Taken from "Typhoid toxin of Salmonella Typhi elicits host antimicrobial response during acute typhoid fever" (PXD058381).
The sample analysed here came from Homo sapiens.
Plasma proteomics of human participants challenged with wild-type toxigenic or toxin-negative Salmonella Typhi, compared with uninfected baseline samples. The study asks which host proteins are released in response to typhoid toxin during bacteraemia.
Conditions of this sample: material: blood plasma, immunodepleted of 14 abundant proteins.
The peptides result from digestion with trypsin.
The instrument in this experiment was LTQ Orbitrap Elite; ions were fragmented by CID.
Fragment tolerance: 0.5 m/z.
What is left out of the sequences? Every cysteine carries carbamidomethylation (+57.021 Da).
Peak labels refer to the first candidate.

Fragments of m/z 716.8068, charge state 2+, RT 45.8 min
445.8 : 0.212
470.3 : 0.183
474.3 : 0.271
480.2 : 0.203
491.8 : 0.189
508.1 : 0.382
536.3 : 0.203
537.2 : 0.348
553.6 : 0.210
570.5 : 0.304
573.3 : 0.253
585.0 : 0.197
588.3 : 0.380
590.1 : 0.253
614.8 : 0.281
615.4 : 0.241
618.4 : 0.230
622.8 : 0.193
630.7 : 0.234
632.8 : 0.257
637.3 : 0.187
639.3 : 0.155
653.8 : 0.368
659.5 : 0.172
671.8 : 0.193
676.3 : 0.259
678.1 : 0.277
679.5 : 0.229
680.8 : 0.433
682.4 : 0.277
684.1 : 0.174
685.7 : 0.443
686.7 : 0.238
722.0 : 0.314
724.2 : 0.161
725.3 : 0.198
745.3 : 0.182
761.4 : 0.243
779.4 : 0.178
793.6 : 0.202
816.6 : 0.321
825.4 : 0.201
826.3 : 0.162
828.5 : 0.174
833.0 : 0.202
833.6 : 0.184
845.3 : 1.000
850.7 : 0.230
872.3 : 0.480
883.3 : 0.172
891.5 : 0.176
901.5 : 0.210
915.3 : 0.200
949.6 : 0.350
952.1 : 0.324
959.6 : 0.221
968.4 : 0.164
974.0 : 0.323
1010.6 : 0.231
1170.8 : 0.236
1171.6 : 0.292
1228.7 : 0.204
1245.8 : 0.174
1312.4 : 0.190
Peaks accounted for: y8++ 491.8, b4 588.3, y10++ 622.8, b5 725.3, y7-NH3 828.5, y7 845.3, b6 872.3, b9 1171.6
Peptide: (fo)-CFDHHFLEGSR - 0.40; alternatively something unlisted - 0.60